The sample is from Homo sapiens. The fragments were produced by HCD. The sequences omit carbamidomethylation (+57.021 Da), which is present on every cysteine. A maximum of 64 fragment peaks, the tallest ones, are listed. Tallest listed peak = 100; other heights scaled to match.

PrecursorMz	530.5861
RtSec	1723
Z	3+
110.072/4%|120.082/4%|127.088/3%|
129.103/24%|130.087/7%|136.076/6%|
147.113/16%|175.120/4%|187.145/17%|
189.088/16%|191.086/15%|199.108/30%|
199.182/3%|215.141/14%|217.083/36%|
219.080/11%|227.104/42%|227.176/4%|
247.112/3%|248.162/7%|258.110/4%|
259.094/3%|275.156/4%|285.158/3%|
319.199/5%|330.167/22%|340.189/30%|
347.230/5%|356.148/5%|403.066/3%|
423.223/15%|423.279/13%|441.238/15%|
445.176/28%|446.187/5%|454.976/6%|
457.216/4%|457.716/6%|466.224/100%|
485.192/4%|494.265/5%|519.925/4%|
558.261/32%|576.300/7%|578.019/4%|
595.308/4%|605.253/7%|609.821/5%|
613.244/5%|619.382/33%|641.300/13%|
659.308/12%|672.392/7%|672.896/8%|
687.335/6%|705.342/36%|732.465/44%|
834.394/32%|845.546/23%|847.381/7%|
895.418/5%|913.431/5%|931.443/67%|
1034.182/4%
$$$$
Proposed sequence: M[Oxidation]APELTPEEEQATK, 0.99
Mods: oxidation on M1; Elemental formula: C66H108N16O27S; Explained intensity: 66%; Bonds covered: 10 of 13; Organism: Homo sapiens; Measured neutral mass: 1588.736 Da; Residues the ladder does not order: M1-A2, P3-E4, E10-Q11
Fragment matches: y1-H2O (129.103); y1-NH3 (130.087); y1 (147.113); LT-CO internal (187.145); a2 (191.086); TP internal (199.108); LT internal (215.141); b2 (219.080); PE internal (227.104); y2 (248.162); EQ internal (258.110); EE internal (259.094); y3 (319.199); PEL internal (340.189); PEE internal (356.148); PELT internal (441.238); b4 (445.176); y8-H2O++ (457.216); y8-NH3++ (457.716); y8++ (466.224); PEEE internal (485.192); b5-CH4SO (494.265); b5 (558.261); y5 (576.300); b6-CH4SO (595.308); PEEEQ internal (613.244); b6-H2O (641.300); b6 (659.308); y6-H2O (687.335); y6 (705.342); y7 (834.394); y8-H2O (913.431); y8 (931.443)